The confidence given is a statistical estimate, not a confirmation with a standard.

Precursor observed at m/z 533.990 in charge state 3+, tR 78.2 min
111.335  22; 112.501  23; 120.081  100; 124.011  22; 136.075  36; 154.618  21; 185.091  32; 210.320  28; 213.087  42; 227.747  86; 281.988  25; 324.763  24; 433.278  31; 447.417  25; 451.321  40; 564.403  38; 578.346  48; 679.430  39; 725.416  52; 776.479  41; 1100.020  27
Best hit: (+304.21)-VSSFVPDLK(+304.21) [almost certain, 99%]
Modifications: a TMTpro tag on the N-terminus and a TMTpro tag on K9
Chemical formula: C62[13C]14H124N12[15N]4O20
Theoretical neutral mass: 1598.9529 Da
Share of listed intensity explained: 54%
Cleavages seen: 6 of 8
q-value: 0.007
Taxon: Homo sapiens
Precursor neutral mass: 1598.948 Da
Identified fragments: [(120.081, "immonium F"), (185.091, "internal PD-CO"), (213.087, "internal PD"), (451.321, "y1"), (564.403, "y2"), (578.346, "b3"), (679.430, "y3"), (725.416, "b4"), (776.479, "y4")]

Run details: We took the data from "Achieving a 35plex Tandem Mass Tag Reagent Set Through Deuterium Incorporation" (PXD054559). Sample source (organism): Homo sapiens. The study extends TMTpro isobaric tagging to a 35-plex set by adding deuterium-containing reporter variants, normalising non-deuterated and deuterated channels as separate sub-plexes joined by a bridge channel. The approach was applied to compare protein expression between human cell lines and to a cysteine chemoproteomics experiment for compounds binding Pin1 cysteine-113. Sample conditions: material: cells. Proteolytic enzyme: trypsin. Fragmentation was done with HCD.